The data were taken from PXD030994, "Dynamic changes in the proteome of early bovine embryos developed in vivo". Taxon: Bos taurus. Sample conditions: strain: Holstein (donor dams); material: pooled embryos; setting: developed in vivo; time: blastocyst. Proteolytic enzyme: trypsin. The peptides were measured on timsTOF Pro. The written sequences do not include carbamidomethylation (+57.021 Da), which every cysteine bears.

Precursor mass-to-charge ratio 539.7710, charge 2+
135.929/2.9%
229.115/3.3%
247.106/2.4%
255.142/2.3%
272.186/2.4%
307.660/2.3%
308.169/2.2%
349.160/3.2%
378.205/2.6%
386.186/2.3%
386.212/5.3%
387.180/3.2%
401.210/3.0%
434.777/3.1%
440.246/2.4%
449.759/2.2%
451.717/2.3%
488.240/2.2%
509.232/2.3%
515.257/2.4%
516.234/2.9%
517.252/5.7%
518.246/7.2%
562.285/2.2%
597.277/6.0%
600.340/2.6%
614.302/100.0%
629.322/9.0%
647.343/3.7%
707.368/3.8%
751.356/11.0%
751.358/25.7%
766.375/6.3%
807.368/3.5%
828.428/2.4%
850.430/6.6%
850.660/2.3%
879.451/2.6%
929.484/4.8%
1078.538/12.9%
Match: DLVHPMNPR
Confidence: 99%
Lower-ranked matches: none found
Mods: none
Chemical formula: C46H75N15O13S
Theoretical neutral mass: 1077.5389 Da
Precursor mass error: -10.7 ppm
Matched intensity: 64%
Backbone bonds with an ion: 6 of 8
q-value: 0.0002
Organism: Bos taurus
Interpreted peaks:
b(2)	229.115
y(2)-NH3	255.142
y(5) 2+	307.660
y(3)	386.212
y(4)	517.252
b(5)	562.285
y(5)-NH3	597.277
y(5)	614.302
y(6)	751.358
b(7)	807.368
y(7)	850.430
precursor	1078.538